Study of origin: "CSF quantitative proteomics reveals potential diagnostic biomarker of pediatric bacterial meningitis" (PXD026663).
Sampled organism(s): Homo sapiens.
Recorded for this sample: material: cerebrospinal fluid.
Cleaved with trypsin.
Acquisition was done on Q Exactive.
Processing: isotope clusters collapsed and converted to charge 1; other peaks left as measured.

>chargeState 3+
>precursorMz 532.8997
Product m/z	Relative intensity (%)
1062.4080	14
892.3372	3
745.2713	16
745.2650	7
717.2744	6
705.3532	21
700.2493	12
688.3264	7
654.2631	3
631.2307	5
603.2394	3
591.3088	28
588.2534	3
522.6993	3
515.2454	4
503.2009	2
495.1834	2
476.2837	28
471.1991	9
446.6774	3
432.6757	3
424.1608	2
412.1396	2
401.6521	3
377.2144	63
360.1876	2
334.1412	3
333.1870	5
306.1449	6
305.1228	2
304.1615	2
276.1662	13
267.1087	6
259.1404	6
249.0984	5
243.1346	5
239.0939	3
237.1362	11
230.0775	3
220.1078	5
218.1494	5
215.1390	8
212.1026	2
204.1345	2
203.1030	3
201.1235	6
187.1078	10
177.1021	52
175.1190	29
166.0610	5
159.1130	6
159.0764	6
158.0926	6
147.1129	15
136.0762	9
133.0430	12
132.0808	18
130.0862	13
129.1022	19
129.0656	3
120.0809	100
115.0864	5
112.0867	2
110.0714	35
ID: [+57.0215]-FEHC[+57.0215]NFNDVTTR, low, 60% or FE[+57.0215]HC[+57.0215]NFNDVTTR, very low, 5%
Observed mass: 1595.677 Da
Labelled peaks for the first candidate: 175.1190 is y1; 276.1662 is y2; 377.2144 is y3; 476.2837 is y4; 591.3088 is y5; 705.3532 is y6; 334.1412 is b2; 471.1991 is b3; 631.2307 is b4; 745.2713 is b5; 892.3372 is b6; 446.6774 is b6++; 158.0926 is y1-NH3; 259.1404 is y2-NH3; 360.1876 is y3-NH3; 688.3264 is y6-NH3; 495.1834 is b7-NH3++; 177.1021 is a1; 306.1449 is a2; 717.2744 is a5; 201.1235 is VT internal; 203.1030 is TT internal; 230.0775 is ND internal; 249.0984 is EH-H2O internal; 267.1087 is EH internal; 412.1396 is HC[+57.0215]N internal; 110.0714 is H immonium; 112.0867 is R-NH3 immonium; 120.0809 is F immonium; 133.0430 is C(cam) immonium